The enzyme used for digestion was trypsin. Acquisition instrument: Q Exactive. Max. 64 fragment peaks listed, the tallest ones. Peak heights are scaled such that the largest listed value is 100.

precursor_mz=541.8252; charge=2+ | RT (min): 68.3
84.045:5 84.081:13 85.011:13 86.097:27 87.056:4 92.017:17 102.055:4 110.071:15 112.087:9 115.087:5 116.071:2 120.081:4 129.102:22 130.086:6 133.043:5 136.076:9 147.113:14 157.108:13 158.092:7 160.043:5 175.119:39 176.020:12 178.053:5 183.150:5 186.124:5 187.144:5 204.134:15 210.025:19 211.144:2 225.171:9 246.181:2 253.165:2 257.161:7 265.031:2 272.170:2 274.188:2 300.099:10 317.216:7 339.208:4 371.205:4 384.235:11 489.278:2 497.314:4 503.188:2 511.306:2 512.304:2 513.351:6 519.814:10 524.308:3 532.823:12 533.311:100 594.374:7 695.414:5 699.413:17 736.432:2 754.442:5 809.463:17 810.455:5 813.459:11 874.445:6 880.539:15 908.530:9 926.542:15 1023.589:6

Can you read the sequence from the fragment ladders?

Precursor: m/z 541.8252; charge: 2+; neutral mass: 1081.636 Da.

y ions: C-terminus first, starting mass water plus a proton (19.018):
y1 175.119: +156.101 = R
y2 274.188: +99.069 = V
y4 489.278: +215.090 = a gap, perhaps N + T, or Q + S
y6 699.413: +210.135 = a gap, perhaps L/I + P
y7 813.459: +114.046 = N
y8 926.542: +113.083 = L/I
From the final y ion to the whole peptide (MH+): 156.10 = R

From the N-terminus, the b series, with one proton (1.007) as its origin:
b(n) 384.235: +383.228 = unidentified residues
b(n) 594.374: +210.139 = a gap, perhaps L/I + P
b(n) 695.414: +101.040 = T
b(n) 809.463: +114.049 = N
b(n) 908.530: +99.067 = V
Beyond the last b ion, up to the whole peptide (MH+, less water): 156.10 = R

These singly charged ions give only part of the sequence: RLN{210.139}TNVR. L stands for leucine or isoleucine, which have the same mass.

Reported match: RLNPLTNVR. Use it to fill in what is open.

The gap of 210.139 is PL, calculated 210.137.
Calculated mass 1081.636 Da; observed 1081.636 Da.

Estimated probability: 0.99
Assigned peaks:
ion	m/z
precursor-NH3(2+)	533.311
y1	175.119
L/I immonium	86.097
b7	809.463
y6	699.413
a8	880.539
y8	926.542
y1-H2O	157.108
precursor-H2O(2+)	532.823
b3	384.235
y7	813.459
b8	908.530
R-NH3 immonium	112.087
b5	594.374
y1-NH3	158.092
y2-NH3	257.161
int PL-CO	183.150
b6	695.414
y3-NH3	371.205
b6-H2O(2+)	339.208
N immonium	87.056
b2-NH3	253.165
int PL	211.144
y4	489.278
y2	274.188